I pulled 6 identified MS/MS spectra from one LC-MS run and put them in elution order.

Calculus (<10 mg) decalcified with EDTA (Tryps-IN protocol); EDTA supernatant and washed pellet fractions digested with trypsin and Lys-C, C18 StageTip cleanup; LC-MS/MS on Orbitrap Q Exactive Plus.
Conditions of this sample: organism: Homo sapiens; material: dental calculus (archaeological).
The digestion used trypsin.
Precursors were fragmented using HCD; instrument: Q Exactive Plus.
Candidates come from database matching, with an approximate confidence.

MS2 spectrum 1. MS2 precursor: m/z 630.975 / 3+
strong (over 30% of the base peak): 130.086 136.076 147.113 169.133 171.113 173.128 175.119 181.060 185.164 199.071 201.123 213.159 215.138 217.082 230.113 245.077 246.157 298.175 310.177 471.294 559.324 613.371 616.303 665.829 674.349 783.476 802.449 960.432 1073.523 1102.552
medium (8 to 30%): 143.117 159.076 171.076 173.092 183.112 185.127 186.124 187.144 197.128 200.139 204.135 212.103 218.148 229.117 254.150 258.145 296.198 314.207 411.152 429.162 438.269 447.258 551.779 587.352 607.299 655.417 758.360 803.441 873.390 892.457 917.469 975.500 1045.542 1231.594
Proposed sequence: DETTLVEGAGDKEAIDAR picked at isotope +1 (very high, 99%)
Bond coverage: 10 of 17 | Neutral mass: 1889.903 Da (M+1 peak) | Residues the ladder does not order: D1-E2, T3-L5, A9-G10, E13-D16
Identified fragments:
175.119: y1
217.082: a2
245.077: b2
246.157: y2
296.198: internal-TLV-H2O
314.207: internal-TLV
429.162: b4-H2O
551.779: y11++
607.299: y12-H2O++
616.303: y12++
665.829: y13++
674.349: y6
802.449: y7
917.469: y8
1045.542: y10
1102.552: y11
1231.594: y12

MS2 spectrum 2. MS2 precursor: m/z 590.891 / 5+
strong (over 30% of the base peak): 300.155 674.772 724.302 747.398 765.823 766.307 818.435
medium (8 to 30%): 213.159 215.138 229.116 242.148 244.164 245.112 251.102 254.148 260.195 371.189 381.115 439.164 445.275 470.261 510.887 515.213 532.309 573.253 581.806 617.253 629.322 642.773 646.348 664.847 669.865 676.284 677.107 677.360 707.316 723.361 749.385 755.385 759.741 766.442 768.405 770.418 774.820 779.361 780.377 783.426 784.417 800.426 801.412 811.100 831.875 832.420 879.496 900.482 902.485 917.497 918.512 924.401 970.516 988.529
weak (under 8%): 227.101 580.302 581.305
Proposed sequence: TM(ox)TSHRSGETEDVTIADLAVATNSGQIK picked at isotope +2 (high, 90%)
Bond coverage: 13 of 27 | Neutral mass: 2949.419 Da (M+2 peak) | Residues the ladder does not order: T1-E11, I15-D17, G25-Q26, I27-K28
Identified fragments:
215.138: internal-TI
229.116: internal-DL
242.148: internal-QI
260.195: y2
300.155: internal-IAD
371.189: internal-ADLA
445.275: y4
532.309: y5
617.253: b11++
629.322: y6-NH3
646.348: y6
674.772: b12++
724.302: b13++
747.398: y7
765.823: b14-H2O++
766.307: b14-NH3++
774.820: b14++
800.426: y8-H2O
801.412: y8-NH3
818.435: y8
900.482: y9-NH3
917.497: y9
924.401: b17++
970.516: y10-H2O
988.529: y10

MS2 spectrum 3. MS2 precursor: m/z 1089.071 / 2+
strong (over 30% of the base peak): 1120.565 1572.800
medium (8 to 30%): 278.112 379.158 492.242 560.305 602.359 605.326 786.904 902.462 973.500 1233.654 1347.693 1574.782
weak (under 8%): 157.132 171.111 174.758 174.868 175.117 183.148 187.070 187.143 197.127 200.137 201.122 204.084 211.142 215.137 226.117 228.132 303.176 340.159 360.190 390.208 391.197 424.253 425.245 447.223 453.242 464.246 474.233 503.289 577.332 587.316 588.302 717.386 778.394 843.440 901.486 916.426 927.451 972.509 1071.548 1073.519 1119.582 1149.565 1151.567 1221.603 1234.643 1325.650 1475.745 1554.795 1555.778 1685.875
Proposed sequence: LTYNLPQNLFAGQN(deam)VLSGAR (very high, 98%)
Bond coverage: 15 of 19 | Neutral mass: 2176.127 Da | Residues the ladder does not order: L1-T2, Y3-N4, G12-Q13, G18-A19
Identified fragments:
175.117: y1
183.148: internal-LP-CO
187.143: a2
197.127: b2-H2O
200.137: internal-NL-CO
201.122: internal-LS
211.142: internal-LP
215.137: b2
226.117: internal-PQ
228.132: internal-NL
278.112: internal-YN
303.176: y3
340.159: internal-PQN
360.190: b3-H2O
379.158: internal-TYN
390.208: y4
391.197: internal-YNL
453.242: internal-NLPQ
464.246: a4
474.233: b4-H2O
492.242: b4
503.289: y5
577.332: a5
587.316: b5-H2O
588.302: b5-NH3
602.359: y6
605.326: b5
717.386: y7
778.394: y15-NH3++
786.904: y15++
843.440: y16++
902.462: y9
927.451: b8-NH3
973.500: y10
1120.565: y11
1233.654: y12
1347.693: y13
1475.745: y14
1554.795: y15-H2O
1555.778: y15-NH3
1572.800: y15
1685.875: y16

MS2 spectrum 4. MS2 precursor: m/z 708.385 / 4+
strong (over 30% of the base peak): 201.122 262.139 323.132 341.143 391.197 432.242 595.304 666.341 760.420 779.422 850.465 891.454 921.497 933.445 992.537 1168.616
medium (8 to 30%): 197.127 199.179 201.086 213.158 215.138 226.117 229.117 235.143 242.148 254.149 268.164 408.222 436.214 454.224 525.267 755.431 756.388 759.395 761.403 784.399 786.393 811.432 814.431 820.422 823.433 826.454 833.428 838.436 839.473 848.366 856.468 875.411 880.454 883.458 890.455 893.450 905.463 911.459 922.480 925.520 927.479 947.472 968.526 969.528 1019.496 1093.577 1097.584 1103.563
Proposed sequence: EAGTIAGLTVDRIVNEPTAAALAYGLDK picked at isotope +1 (high, 90%)
Bond coverage: 13 of 27 | Neutral mass: 2829.511 Da (M+1 peak) | Residues the ladder does not order: E1-A2, G3-T9, V10-R12, I13-E16, G25-L26, D27-K28
Identified fragments:
201.086: b2
242.148: internal-IAG
262.139: y2
341.143: b4-H2O
432.242: y4
454.224: b5-H2O
525.267: b6-H2O
595.304: y5
666.341: y6
761.403: y7-H2O
779.422: y7
811.432: b16-H2O++
814.431: b9
820.422: b16++
823.433: y16++
833.428: y8-NH3
850.465: y8
921.497: y9
992.537: y10
1093.577: y11

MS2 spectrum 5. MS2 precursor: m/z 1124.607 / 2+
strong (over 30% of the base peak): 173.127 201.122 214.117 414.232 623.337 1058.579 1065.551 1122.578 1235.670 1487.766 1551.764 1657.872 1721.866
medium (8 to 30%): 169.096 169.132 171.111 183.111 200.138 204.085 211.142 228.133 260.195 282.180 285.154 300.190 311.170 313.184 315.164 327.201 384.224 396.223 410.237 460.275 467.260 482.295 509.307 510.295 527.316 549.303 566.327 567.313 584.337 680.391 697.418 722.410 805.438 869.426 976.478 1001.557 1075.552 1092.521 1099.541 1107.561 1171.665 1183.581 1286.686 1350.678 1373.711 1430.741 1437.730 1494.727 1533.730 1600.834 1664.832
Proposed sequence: TVVNIGIGGSDLGPVM(ox)VYEALK (high, 90%)
Bond coverage: 16 of 21 | Neutral mass: 2247.199 Da | Residues the ladder does not order: T1-V2, P14-M16, E19-A20, L21-K22
Identified fragments:
171.111: internal-IG
173.127: a2
183.111: b2-H2O
200.138: internal-NI-CO
201.122: b2
214.117: internal-VN
228.133: internal-NI
260.195: y2
282.180: b3-H2O
285.154: internal-NIG
300.190: b3
313.184: internal-VVN
315.164: internal-IGGS
327.201: internal-VNI
384.224: internal-VNIG
396.223: b4-H2O
414.232: b4
460.275: y4
509.307: b5-H2O
510.295: b5-NH3
527.316: b5
566.327: b6-H2O
567.313: b6-NH3
584.337: b6
623.337: y5
680.391: b7-NH3
697.418: b7
722.410: y6
805.438: y7-CH4SO
1001.557: y9-CH4SO
1058.579: y10-CH4SO
1065.551: y9
1122.578: y10
1171.665: y11-CH4SO
1235.670: y11
1286.686: y12-CH4SO
1350.678: y12
1430.741: y14-CH4SO
1437.730: y13
1487.766: y15-CH4SO
1494.727: y14
1551.764: y15
1657.872: y17-CH4SO
1664.832: y16
1721.866: y17

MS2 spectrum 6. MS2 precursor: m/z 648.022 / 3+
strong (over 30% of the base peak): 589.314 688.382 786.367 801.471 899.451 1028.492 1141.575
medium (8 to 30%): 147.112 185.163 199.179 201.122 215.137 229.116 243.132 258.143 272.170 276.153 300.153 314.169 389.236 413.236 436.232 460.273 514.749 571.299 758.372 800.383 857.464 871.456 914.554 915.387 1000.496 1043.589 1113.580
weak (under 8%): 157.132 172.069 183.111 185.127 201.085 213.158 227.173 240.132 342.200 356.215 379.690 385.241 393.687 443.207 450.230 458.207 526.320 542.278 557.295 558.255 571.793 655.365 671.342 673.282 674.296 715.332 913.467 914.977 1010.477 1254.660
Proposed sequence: LDSNREALELIVEAIEK (very high, 99%)
Bond coverage: 13 of 16 | Neutral mass: 1941.044 Da | Termini: one end was not made by the enzyme | Residues the ladder does not order: S3-E6
Identified fragments:
147.112: y1
157.132: internal-AL-CO
185.127: internal-AL
185.163: internal-IV-CO
199.179: internal-LI-CO
201.085: internal-EA
201.122: a2
213.158: internal-IV
215.137: internal-LE-CO
227.173: internal-LI
229.116: b2
243.132: internal-LE
258.143: y2-H2O
276.153: y2
300.153: internal-VEA
314.169: internal-EAL
342.200: internal-IVE
356.215: internal-LEL
389.236: y3
393.687: b7++
413.236: internal-IVEA
443.207: internal-EALE
450.230: b8++
460.273: y4
514.749: b9++
589.314: y5
688.382: y6
715.332: b6
758.372: a7
786.367: b7
801.471: y7
857.464: y15++
871.456: a8
899.451: b8
914.554: y8
914.977: y16++
1000.496: a9
1010.477: b9-H2O
1028.492: b9
1043.589: y9
1113.580: a10
1141.575: b10
1254.660: b11